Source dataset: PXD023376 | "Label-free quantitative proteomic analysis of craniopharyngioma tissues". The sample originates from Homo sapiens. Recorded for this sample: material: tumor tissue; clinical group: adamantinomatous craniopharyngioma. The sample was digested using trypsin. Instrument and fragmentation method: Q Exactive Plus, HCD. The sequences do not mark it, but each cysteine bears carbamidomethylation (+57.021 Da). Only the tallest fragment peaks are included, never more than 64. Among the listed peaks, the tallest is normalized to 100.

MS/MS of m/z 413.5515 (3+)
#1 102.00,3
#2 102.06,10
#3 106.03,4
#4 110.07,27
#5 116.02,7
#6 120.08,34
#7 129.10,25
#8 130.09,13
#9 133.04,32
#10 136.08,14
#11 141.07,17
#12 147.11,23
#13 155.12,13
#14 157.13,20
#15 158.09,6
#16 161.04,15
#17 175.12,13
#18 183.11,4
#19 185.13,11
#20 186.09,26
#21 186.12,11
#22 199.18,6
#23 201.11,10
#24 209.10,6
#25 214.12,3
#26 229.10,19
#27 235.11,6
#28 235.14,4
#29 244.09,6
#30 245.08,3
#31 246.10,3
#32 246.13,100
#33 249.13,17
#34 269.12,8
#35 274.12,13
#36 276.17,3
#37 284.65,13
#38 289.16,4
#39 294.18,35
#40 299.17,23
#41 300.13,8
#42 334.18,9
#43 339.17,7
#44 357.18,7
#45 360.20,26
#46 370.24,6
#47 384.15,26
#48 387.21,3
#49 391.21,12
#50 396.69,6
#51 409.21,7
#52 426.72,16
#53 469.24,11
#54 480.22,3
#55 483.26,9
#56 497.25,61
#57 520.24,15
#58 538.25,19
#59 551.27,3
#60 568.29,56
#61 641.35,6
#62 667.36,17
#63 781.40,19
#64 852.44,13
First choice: CLLANVAHANR, probability 99%
Modifications: only the fixed ones
Monoisotopic mass: 1237.6350 Da
Precursor mass error: -1.9 ppm
Backbone bonds with an ion: 9 of 10
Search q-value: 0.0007
Peptide ends: one end was not made by the enzyme
Annotated peaks:
110.07: imm H
133.04: a1+
157.13: internal LA-CO
158.09: y1-NH3+
175.12: y1+
185.13: internal LA
186.09: internal AN
186.12: internal NV-CO
209.10: internal AH
214.12: internal NV
246.13: a2+
249.13: y4++
274.12: b2+
284.65: y5++
289.16: y2+
299.17: internal LAN
334.18: y6++
360.20: y3+
387.21: b3+
391.21: y7++
426.72: y8++
483.26: y9++
551.27: y5-NH3+
568.29: y5+
667.36: y6+
781.40: y7+
852.44: y8+